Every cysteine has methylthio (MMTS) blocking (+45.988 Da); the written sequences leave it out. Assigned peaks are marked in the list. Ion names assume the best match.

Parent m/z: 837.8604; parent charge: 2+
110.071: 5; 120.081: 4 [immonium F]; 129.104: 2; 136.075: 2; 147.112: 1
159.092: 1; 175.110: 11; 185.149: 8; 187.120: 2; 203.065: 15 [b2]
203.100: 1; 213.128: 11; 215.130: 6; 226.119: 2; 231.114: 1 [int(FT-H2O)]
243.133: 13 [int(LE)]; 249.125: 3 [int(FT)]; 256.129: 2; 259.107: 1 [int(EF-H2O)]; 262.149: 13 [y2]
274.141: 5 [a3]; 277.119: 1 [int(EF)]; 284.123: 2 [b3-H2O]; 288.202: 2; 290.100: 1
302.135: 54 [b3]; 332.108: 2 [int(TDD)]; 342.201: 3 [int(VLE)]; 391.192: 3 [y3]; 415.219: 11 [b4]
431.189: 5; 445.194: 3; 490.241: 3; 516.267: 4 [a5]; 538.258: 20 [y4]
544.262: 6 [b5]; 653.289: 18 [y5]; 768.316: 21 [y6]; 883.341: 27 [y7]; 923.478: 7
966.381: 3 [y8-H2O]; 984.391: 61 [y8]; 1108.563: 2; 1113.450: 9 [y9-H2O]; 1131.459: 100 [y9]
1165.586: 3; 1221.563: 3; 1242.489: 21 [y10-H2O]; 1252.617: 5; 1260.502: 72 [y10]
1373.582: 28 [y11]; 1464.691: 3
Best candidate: SDVLEFTDDDFESR, probability 0.99
Molecular formula: C71H103N17O30
Error: +0.3 ppm
Explained intensity: 85%
Backbone bonds with an ion: 11 of 13
Measured neutral mass: 1673.706 Da
Termini: one end was not made by the enzyme
Residues whose order the peaks leave open: S1-D2, S13-R14

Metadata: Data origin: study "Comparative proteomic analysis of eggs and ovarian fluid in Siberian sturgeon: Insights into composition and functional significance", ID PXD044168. The sample was obtained from Acipenser baerii. Proteins were subjected to digestion with trypsin. Recorded on Orbitrap Exploris 480.